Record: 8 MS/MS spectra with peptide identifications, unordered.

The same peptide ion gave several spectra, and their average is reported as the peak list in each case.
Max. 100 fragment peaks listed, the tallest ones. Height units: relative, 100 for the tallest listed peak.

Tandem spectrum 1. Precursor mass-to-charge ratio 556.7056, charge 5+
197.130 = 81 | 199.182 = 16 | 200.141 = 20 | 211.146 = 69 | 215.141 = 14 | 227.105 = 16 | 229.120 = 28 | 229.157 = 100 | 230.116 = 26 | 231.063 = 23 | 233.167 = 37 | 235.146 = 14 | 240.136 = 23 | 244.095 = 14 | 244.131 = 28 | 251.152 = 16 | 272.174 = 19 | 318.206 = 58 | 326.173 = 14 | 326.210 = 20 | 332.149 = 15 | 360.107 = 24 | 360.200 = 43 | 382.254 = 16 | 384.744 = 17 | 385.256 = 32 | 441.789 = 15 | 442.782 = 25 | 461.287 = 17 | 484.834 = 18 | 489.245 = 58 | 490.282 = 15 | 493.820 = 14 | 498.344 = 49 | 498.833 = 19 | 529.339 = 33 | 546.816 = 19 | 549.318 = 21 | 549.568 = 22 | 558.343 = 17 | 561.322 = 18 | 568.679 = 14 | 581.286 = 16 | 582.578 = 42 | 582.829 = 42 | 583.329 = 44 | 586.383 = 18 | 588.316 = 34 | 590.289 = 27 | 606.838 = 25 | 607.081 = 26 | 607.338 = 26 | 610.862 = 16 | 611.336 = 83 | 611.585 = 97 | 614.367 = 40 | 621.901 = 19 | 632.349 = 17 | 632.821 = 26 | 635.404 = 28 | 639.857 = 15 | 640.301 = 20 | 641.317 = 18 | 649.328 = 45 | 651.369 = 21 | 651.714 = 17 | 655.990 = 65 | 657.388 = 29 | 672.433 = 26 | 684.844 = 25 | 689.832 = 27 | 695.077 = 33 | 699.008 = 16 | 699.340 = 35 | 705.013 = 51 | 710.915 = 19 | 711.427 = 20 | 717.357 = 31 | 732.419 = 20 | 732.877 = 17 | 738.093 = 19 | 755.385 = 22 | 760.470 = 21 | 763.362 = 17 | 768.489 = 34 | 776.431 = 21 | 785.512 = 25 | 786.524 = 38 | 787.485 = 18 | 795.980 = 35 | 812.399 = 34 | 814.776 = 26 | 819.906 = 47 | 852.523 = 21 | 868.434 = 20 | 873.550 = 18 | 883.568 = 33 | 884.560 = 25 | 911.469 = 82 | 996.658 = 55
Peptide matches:
- Q[Gln->pyro-Glu]ILDDELEHLGISLKEAEKHLLPR: secure, 99%
Calculated mass: 2778.4916 Da
Bonds covered: 16 of 23
Protein match: GTP pyrophosphokinase (relA, P0AG20)
Annotated peaks: a2 at 197.13 | y5^2+ at 318.21 | y4 at 498.34 | y16^3+ at 614.37 | y14^2+ at 795.98 | y18^3+ at 695.08 | y3 at 385.26 | y17^3+ at 657.39 | y5 at 635.40 | y21^3+ at 814.78 | internal-DDE at 360.11 | y15^2+ at 852.52 | y20^3+ at 776.43 | y12^2+ M+1 at 711.43 | y2 at 272.17 | y12^2+ at 710.92 | y9^2+ at 546.82 | y19^3+ at 738.09 | internal-HLLP at 461.29 | y6^2+ at 382.25 | y10^2+ at 610.86 | y15^3+ at 568.68

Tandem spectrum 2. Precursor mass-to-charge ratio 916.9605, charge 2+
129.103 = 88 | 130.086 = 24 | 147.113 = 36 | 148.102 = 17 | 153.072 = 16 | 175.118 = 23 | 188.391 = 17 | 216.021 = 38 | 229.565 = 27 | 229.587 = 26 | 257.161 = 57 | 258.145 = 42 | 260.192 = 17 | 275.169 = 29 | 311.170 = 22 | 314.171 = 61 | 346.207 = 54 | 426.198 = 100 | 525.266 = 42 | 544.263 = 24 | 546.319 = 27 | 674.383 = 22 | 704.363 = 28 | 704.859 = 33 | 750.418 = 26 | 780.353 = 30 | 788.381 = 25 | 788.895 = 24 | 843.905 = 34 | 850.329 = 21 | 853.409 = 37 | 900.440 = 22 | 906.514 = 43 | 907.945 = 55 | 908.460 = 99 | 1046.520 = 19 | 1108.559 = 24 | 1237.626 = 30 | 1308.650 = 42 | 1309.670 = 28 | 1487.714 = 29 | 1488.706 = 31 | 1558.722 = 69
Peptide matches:
- Q[Gln->pyro-Glu]AKDVAESDRGFSLAQK: secure, 99%
Calculated mass: 1831.9064 Da
Bonds covered: 11 of 16
Protein match: Aconitate hydratase B (acnB, P36683)
Annotated peaks: b4 at 426.20 | precursor-H2O^2+ M+1 at 908.46 | y1-H2O at 129.10 | y2-H2O at 257.16 | precursor-H2O^2+ at 907.95 | y3 at 346.21 | y8 at 906.51 | b5 at 525.27 | y12 at 1308.65 | y2-NH3 at 258.15 | y1 at 147.11 | b16^2+ at 843.91 | y13^2+ M+1 at 704.86 | b14 M+1 at 1488.71 | y11 at 1237.63 | y2 at 275.17 | b14 at 1487.71 | y12 M+1 at 1309.67 | y13^2+ at 704.36 | y5 at 546.32 | y7 at 750.42 | y10 at 1108.56 | y1-NH3 at 130.09 | b3 at 311.17

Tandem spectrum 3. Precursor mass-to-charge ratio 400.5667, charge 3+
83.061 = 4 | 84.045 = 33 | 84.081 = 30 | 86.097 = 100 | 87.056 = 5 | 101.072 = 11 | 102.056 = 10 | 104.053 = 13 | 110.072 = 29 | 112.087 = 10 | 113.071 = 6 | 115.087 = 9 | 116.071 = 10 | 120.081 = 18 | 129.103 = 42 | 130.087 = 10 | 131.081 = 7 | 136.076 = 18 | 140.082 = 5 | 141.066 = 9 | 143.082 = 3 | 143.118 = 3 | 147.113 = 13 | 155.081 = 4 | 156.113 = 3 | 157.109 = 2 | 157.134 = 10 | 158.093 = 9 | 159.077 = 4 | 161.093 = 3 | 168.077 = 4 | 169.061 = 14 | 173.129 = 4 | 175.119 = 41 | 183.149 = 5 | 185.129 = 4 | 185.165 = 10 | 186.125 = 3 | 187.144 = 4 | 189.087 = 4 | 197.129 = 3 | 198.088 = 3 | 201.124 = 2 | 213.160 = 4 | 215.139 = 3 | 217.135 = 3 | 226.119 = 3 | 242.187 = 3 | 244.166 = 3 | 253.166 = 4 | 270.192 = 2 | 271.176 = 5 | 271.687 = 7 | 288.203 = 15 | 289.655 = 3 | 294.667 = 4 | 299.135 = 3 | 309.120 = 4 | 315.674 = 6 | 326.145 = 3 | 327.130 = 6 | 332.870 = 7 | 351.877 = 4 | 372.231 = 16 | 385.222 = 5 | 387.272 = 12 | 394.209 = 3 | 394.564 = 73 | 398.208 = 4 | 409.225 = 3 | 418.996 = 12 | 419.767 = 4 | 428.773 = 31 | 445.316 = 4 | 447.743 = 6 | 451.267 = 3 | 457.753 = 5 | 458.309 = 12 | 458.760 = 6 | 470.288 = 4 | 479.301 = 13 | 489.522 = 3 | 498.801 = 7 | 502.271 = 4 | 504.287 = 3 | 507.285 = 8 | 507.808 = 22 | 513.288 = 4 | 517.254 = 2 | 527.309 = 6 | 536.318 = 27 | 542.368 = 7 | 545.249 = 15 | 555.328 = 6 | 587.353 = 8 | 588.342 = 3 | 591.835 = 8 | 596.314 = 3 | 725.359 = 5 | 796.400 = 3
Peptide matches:
- QGGTLREAVLR: secure, 99%
Calculated mass: 1198.6782 Da
Bonds covered: 10 of 10
Protein match: Glutamine--fructose-6-phosphate aminotransferase [isomerizing] (glmS, P17169)
Annotated peaks: imm. L/I at 86.10 | precursor-H2O^3+ at 394.56 | y1 at 175.12 | imm. E-H2O at 84.05 | y7^2+ at 428.77 | y10^2+ at 536.32 | y9^2+ at 507.81 | y6^2+ at 372.23 | y2 at 288.20 | b2-NH3 at 169.06 | y8^2+ at 479.30 | y3 at 387.27 | y4 at 458.31 | a1 at 101.07 | internal-VL-CO at 185.17 | imm. R-NH3 at 112.09 | imm. E at 102.06 | internal-GT-H2O at 141.07 | a2 at 158.09 | y5 at 587.35 | internal-GT-CO at 131.08 | y9-H2O^2+ at 498.80 | b9-H2O^2+ at 447.74 | b4-NH3 at 327.13 | y10-H2O^2+ at 527.31 | y2-NH3 at 271.18 | b7-NH3 at 725.36 | internal-GT at 159.08 | b8-H2O^2+ at 398.21 | internal-TL-CO at 187.14 | y8-H2O^2+ at 470.29 | b2-H2O at 168.08 | y7-H2O^2+ at 419.77 | internal-VL at 213.16 | b10^2+ at 513.29 | b6-NH3 at 596.31 | b8-NH3 at 796.40 | internal-TL at 215.14 | b10-H2O^2+ at 504.29 | b4-H2O at 326.15 | internal-TL-H2O at 197.13 | y1-H2O at 157.11 | y2-H2O at 270.19

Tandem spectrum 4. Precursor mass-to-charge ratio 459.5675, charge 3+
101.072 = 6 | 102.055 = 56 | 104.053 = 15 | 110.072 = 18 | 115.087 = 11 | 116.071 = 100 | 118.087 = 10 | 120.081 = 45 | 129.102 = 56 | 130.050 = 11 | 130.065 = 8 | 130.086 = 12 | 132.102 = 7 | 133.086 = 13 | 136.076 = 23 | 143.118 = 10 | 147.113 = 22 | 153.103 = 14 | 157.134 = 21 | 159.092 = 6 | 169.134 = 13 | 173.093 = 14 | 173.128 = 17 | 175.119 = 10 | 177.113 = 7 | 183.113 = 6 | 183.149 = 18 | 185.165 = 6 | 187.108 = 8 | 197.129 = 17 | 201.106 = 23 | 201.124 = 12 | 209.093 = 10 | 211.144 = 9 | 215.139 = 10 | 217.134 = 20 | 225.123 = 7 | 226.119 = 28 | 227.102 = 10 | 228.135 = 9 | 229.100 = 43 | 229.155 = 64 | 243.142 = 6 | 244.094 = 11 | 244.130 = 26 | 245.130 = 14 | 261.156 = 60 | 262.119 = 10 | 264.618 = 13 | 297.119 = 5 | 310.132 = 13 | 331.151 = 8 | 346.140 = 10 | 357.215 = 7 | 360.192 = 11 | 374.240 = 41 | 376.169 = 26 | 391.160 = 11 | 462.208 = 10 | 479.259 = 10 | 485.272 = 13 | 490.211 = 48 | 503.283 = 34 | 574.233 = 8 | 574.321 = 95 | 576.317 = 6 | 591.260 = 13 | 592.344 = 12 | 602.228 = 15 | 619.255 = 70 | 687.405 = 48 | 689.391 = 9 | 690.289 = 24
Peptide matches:
- PMFNEALAELNK: secure, 99%
Calculated mass: 1375.6806 Da
Bonds covered: 10 of 11
Protein match: Small ribosomal subunit protein uS2 (rpsB, P0A7V0)
Annotated peaks: y5 at 574.32 | b5 at 619.26 | y2 at 261.16 | imm. E at 102.06 | y1-H2O at 129.10 | y6 at 687.41 | b4 at 490.21 | imm. F at 120.08 | b2 at 229.10 | y3 at 374.24 | y4 at 503.28 | y2-NH3 at 244.13 | b3 at 376.17 | b6 at 690.29 | a2 at 201.11 | y1 at 147.11 | b5-NH3 at 602.23 | imm. M at 104.05 | y4-H2O at 485.27 | a5 at 591.26 | y1-NH3 at 130.09 | internal-FNE at 391.16 | internal-NE at 244.09 | internal-FN at 262.12 | internal-LN at 228.14 | y3-NH3 at 357.22 | y4-H2O^2+ at 243.14

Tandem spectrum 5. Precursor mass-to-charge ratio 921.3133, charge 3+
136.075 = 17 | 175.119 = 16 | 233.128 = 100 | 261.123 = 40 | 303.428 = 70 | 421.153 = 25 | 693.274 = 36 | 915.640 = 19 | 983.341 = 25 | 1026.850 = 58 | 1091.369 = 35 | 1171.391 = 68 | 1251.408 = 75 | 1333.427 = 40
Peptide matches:
- PYC[Carbamidomethyl]C[Carbamidomethyl]ESSC[Carbamidomethyl]C[Carbamidomethyl]RPC[Carbamidomethyl]C[Carbamidomethyl]C[Carbamidomethyl]QTTC[Carbamidomethyl]C[Carbamidomethyl]R: probable, 90%
Calculated mass: 2760.9181 Da
Bonds covered: 6 of 19
Annotated peaks: a2 at 233.13 | y18^2+ at 1251.41 | y17^2+ at 1171.39 | y15^2+ at 1026.85 | b2 at 261.12 | y16^2+ at 1091.37 | b3 at 421.15 | y14^2+ at 983.34 | precursor-NH3^3+ at 915.64 | imm. Y at 136.08 | y1 at 175.12

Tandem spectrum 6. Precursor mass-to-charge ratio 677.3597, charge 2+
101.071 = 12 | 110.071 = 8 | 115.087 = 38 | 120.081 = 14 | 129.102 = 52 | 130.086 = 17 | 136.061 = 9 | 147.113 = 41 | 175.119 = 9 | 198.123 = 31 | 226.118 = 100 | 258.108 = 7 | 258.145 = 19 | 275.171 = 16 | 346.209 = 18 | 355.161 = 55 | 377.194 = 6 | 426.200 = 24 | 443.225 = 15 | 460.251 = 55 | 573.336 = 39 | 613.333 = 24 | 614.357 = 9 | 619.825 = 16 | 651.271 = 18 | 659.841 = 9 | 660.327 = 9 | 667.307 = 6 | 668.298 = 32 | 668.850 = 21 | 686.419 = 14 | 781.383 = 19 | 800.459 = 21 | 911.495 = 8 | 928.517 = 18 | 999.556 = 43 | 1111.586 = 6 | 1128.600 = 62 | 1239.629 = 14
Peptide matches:
- PQEAQNIINAQK: secure, 99%
Calculated mass: 1352.7048 Da
Bonds covered: 10 of 11
Protein match: UDP-galactopyranose mutase (glf, P37747)
Annotated peaks: b2 at 226.12 | y10 at 1128.60 | b3 at 355.16 | y4 at 460.25 | y1-H2O at 129.10 | y9 at 999.56 | y1 at 147.11 | y5 at 573.34 | b6 at 668.30 | a2 at 198.12 | b4 at 426.20 | y7 at 800.46 | precursor-NH3^2+ at 668.85 | y2-NH3 at 258.15 | b7 at 781.38 | y3 at 346.21 | y8 at 928.52 | b6-NH3 at 651.27 | y1-NH3 at 130.09 | y11-H2O^2+ at 619.83 | y2 at 275.17 | y4-NH3 at 443.23 | y6 at 686.42 | y11-NH3 at 1239.63 | imm. Q at 101.07 | y8-NH3 at 911.50 | internal-QE at 258.11

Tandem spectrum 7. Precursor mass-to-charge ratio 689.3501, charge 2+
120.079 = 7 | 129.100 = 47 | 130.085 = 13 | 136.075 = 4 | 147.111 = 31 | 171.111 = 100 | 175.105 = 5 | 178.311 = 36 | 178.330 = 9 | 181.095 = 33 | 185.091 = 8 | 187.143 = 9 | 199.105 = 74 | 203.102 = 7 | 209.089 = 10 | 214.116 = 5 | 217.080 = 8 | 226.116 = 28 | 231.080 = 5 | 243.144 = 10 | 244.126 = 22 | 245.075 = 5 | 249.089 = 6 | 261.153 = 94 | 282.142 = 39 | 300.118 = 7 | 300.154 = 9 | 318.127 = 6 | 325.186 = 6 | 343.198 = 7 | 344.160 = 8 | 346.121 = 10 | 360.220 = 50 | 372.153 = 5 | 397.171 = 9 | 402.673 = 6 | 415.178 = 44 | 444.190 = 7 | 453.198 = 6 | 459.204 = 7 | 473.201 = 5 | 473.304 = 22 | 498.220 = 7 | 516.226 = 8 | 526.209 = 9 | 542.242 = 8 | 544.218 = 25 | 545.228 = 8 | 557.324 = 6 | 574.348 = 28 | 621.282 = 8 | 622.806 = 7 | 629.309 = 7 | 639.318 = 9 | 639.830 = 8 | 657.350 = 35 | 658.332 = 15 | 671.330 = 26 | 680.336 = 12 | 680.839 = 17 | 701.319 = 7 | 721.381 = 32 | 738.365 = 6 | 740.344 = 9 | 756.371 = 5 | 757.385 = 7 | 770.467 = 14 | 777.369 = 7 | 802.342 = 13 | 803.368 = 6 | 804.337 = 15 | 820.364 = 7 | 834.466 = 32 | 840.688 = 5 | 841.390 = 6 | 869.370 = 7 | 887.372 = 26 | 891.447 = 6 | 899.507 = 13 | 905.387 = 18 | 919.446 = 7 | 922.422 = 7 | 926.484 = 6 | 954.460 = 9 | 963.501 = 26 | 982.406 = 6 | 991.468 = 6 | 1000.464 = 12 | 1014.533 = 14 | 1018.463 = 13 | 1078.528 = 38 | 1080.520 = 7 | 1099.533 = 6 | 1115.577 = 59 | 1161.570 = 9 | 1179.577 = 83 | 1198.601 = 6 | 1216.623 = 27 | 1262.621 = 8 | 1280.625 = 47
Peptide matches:
- PTTDELM[Oxidation]TLVNK: secure, 99%
Calculated mass: 1376.6857 Da
Bonds covered: 11 of 11
Protein match: Phosphoenolpyruvate-protein phosphotransferase (ptsI, P08839)
Annotated peaks: a2 at 171.11 | y2 at 261.15 | y10 at 1179.58 | b2 at 199.11 | y10-CH4SO at 1115.58 | y3 at 360.22 | y1-H2O at 129.10 | y11 at 1280.63 | b4 at 415.18 | b3-H2O at 282.14 | y9 at 1078.53 | precursor-CH4SO^2+ at 657.35 | b2-H2O at 181.10 | y6 at 721.38 | y7 at 834.47 | y1 at 147.11 | y5 at 574.35 | y11-CH4SO at 1216.62 | y8 at 963.50 | b8-H2O at 887.37 | b5 at 544.22 | y2-NH3 at 244.13 | y4 at 473.30 | b8 at 905.39 | precursor-H2O^2+ M+1 at 680.84 | b7 at 804.34 | y7-CH4SO at 770.47 | y9-CH4SO at 1014.53 | y1-NH3 at 130.09 | y8-CH4SO at 899.51 | b9 at 1018.46 | precursor-H2O^2+ at 680.34 | b9-H2O at 1000.46 | internal-TDE at 346.12 | y2-H2O at 243.14 | b3 at 300.15 | b4-H2O at 397.17 | b5-H2O at 526.21 | b9-CH4SO at 954.46 | y10-H2O at 1161.57 | b7-CH4SO at 740.34 | a5 at 516.23 | internal-TD at 217.08 | b5 M+1 at 545.23 | y11-H2O at 1262.62 | internal-TT-H2O at 185.09 | internal-TTD-H2O at 300.12 | y3-NH3 at 343.20 | internal-TT at 203.10 | internal-TDEL at 459.20 | b8-CH4SO at 841.39 | y5-NH3 at 557.32 | b10-H2O at 1099.53 | internal-M[Oxidation]T at 249.09 | internal-TTD at 318.13 | internal-DE at 245.08 | internal-VN at 214.12 | internal-TT-CO at 175.11 | internal-M[Oxidation]T-H2O at 231.08

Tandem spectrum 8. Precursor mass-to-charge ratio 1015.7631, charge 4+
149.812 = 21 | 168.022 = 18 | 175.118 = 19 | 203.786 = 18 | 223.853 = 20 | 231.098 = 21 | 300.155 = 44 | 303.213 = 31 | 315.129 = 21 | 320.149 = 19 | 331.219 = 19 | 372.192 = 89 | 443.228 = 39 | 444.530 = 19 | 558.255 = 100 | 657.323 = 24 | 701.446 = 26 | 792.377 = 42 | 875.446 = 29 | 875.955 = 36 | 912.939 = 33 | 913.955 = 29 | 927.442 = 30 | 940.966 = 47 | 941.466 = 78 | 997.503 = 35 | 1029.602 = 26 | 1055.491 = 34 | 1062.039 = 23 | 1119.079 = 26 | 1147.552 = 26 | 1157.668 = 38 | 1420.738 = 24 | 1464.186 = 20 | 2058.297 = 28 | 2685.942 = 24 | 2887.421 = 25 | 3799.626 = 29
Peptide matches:
- Q[Gln->pyro-Glu]FLADVPAHTSFTNAQLLEIMMAQDFQDLTGQVIKR: probable, 90%
Calculated mass: 4059.0234 Da
Bonds covered: 14 of 35
Protein match: Protein phosphatase CheZ (cheZ, P0A9H9)
Annotated peaks: b5 at 558.26 | b3 at 372.19 | y16^2+ M+1 at 941.47 | y16^2+ at 940.97 | internal-LAD at 300.16 | b15^2+ at 792.38 | b4 at 443.23 | y10 at 1157.67 | y15^2+ M+1 at 875.96 | y17^2+ at 997.50 | b17^2+ at 912.94 | y2 at 303.21 | y15^2+ at 875.45 | b21-NH3^2+ at 1147.55 | y9 at 1029.60 | b6 at 657.32 | y18^2+ at 1062.04 | internal-AQD at 315.13 | y1 at 175.12

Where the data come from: The sample was obtained from Escherichia coli. Fragmentation mode: HCD.